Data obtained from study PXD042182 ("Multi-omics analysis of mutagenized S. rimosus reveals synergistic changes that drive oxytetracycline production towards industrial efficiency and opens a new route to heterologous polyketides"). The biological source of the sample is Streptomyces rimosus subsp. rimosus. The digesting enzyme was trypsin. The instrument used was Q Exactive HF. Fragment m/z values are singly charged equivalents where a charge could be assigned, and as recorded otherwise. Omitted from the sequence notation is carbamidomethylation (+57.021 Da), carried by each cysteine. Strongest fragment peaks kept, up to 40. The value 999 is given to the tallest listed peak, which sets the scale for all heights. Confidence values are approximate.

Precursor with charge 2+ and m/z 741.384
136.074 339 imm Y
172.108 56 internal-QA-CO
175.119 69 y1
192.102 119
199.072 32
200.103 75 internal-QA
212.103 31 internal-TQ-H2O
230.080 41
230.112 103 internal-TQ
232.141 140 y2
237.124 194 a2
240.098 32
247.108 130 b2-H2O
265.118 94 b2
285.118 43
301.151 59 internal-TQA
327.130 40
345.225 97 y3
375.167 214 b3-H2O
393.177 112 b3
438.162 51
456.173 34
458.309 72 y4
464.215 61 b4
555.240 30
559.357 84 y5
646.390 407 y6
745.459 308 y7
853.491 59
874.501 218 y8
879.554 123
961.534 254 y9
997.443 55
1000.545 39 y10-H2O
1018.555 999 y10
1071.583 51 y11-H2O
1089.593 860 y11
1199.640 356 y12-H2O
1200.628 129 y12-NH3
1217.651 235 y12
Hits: {"YTQAGSEVSTLLGR": "secure"}
PTMs: none
Elemental formula: C63H104N18O23
Explained intensity: 90%
Bonds covered: 12 of 13
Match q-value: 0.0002
Organism: Streptomyces rimosus
Neutral mass: 1480.753 Da
Residues whose order the peaks leave open: Y1-T2